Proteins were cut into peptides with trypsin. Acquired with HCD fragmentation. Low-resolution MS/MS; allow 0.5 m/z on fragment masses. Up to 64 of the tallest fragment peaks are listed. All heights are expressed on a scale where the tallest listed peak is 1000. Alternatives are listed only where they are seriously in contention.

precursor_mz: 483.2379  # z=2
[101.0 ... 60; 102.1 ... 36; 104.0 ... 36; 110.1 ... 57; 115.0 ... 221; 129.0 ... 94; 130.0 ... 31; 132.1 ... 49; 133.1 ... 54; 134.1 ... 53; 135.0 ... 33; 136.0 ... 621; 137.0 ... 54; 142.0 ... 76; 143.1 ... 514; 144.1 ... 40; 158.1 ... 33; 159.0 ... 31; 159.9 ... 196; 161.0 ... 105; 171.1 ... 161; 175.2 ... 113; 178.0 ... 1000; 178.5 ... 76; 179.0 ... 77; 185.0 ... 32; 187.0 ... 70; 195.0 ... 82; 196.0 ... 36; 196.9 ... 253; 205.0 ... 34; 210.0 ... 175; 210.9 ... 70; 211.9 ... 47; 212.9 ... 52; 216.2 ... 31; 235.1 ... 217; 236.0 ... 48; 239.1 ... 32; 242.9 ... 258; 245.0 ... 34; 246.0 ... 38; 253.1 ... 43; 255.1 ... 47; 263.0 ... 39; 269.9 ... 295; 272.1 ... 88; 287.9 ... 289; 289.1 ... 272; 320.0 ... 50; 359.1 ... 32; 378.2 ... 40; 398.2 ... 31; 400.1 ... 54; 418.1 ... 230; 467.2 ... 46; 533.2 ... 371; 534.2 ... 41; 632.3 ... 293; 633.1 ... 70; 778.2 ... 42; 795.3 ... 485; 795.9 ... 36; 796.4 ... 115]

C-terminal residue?
Arginine, R.

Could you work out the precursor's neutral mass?
Multiplying (m/z − 1.00728) by 2 gives a neutral mass of 964.461 Da.

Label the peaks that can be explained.
175.2 is y1; 289.1 is y2; 418.1 is y3; 533.2 is y4; 632.3 is y5; 795.3 is y6; 398.2 is y6(2+); 171.1 is b2; 158.1 is y1-NH3; 272.1 is y2-NH3; 143.1 is a2; 136.0 is imm Y; 534.2 is y4+i; 633.1 is y5+i

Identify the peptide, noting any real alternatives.
1) AVYVDENR | 99%

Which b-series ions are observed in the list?
b2.

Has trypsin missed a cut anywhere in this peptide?
Zero.